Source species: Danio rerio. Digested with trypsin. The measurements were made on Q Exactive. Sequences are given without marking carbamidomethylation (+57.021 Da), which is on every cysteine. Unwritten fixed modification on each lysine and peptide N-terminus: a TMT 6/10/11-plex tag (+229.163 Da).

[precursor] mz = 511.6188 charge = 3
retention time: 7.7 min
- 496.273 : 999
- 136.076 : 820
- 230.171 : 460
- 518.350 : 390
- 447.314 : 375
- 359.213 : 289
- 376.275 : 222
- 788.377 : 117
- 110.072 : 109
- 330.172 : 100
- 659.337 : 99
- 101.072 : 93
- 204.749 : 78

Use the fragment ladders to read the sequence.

The precursor sits at m/z 511.6188 with charge 3+, so the neutral mass is 1531.835 Da.

y series, C-terminal residue first, counted from water plus a proton (19.018):
y1 376.275: +357.257 = K(+229.16)
y2 447.314: +71.039 = A
y3 518.350: +71.036 = A
Delta (MH+ - last y): 1014.49 = an open gap

b series, N-terminal end first, starting from the mass of a proton (1.007):
b1 359.213: +358.206 = E with the terminal +229.16
b2 496.273: +137.060 = H
b3 659.337: +163.064 = Y
b4 788.377: +129.040 = E

b 788.377 plus y 518.350 differs from the neutral mass plus two protons by 227.12 = possibly A + R, or L/I + N, or Q + V (order not shown)

Sequence with mass gaps: EHYE[gap 227.12]AAK.

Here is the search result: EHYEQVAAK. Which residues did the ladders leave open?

The gap of 227.12 is QV, calculated 227.127.
Whole peptide: calculated 1531.840 Da, measured 1531.835.

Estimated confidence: 0.99
Labelled peaks:
  376.275 y1
  447.314 y2
  518.350 y3
  359.213 b1
  496.273 b2
  659.337 b3
  330.172 b3 2+
  788.377 b4
  101.072 imm(Q)
  110.072 imm(H)
  136.076 imm(Y)
  230.171 tag ion